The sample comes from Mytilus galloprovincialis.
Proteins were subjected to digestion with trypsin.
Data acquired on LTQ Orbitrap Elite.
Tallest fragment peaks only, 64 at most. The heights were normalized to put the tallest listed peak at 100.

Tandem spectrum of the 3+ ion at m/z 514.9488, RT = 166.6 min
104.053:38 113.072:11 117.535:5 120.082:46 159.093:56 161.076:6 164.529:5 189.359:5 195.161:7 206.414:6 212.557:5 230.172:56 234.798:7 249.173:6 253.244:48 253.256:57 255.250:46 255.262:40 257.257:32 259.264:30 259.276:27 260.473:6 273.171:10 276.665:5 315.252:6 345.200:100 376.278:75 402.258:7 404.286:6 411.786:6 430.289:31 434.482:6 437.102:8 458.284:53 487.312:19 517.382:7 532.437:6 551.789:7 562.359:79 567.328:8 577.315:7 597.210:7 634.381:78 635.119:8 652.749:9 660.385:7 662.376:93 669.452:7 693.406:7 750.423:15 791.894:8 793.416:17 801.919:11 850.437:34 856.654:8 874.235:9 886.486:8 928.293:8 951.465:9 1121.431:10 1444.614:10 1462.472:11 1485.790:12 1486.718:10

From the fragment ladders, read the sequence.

Converting the precursor at m/z 514.9488 (3+) to neutral mass gives 1541.825 Da.

y-ion series, C-terminus onward, starting at 19.018 (water plus a proton):
y1 376.278: +357.260 = K(+229.16)
y2 562.359: +186.081 = W
y3 693.406: +131.047 = M
y4 750.423: +57.017 = G
Subtract the last y ion from the whole peptide (MH+): 792.41 = a gap (residues unknown)

b ions: N-terminus first, starting mass one proton (1.007):
b1 345.200: +344.193 = D with the terminal +229.16
b2 458.284: +113.084 = L/I
b4 662.376: +204.092 = a gap that could be F + G
b5 793.416: +131.040 = M
b6 850.437: +57.021 = G
Mass difference, last b ion to MH+ minus H2O: 674.38 = a gap (residues unknown)

Combined: [TMT6plex]-DL(204.092 Da)MGMWK[TMT6plex]. These steps give only the mass of each gap. Leu and Ile weigh the same, so both are written L.

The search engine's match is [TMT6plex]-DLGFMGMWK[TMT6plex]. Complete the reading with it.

204.092 = GF (calculated 204.090)
Peptide mass: 1541.814 Da (calculated).

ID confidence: 99%
Annotation:
- immonium M, 104.05
- immonium F, 120.08
- immonium W, 159.09
- whole tag, 230.17
- y2-NH3^2, 273.17
- b1, 345.20
- y1, 376.28
- a2, 430.29
- b2, 458.28
- a3, 487.31
- y2, 562.36
- a4, 634.38
- b4, 662.38
- y3, 693.41
- y4, 750.42
- b5, 793.42
- b6, 850.44